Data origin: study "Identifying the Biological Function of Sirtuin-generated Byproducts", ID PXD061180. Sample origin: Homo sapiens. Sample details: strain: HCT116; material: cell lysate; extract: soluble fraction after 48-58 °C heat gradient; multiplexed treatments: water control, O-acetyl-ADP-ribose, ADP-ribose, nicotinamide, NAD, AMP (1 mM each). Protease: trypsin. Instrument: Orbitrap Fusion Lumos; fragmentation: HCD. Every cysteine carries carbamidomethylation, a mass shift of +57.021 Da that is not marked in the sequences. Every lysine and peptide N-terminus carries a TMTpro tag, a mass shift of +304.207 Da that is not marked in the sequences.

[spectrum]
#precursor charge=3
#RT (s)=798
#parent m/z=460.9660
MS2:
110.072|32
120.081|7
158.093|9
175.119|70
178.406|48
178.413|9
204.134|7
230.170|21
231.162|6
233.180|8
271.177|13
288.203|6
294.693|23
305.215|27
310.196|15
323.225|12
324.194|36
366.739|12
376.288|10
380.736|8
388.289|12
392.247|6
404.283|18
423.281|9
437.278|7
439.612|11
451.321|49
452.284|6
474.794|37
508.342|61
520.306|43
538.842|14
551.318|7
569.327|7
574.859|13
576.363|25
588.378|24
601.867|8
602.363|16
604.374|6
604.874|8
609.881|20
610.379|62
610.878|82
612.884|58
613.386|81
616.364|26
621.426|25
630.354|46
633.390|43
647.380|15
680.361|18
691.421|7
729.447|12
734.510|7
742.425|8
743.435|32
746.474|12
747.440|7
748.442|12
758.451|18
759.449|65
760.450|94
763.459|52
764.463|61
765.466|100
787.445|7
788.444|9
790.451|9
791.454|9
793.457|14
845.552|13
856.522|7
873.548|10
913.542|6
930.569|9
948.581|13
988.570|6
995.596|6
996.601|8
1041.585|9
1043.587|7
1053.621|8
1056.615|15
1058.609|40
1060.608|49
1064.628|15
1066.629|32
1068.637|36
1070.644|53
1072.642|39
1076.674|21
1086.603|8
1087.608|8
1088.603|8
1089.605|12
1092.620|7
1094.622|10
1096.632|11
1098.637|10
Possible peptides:
  RGEIIGK, 0.90
PTMs: only the fixed ones | Explained intensity: 16% | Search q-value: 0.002 | Protein match: Microtubule-associated protein 1A (MAP1A, P78559) | Position in protein: 924-930 | Measured neutral mass: 1379.876 Da
Peaks accounted for: 231.162 is b1^2+; 305.215 is tag ion; 324.194 is b3^2+; 380.736 is b4^2+; 437.278 is b5^2+; 451.321 is y1; 508.342 is y2; 621.426 is y3; 630.354 is b3-NH3; 647.380 is b3; 734.510 is y4; 743.435 is b4-NH3; 845.552 is a5; 856.522 is b5-NH3; 873.548 is b5; 913.542 is b6-NH3; 930.569 is b6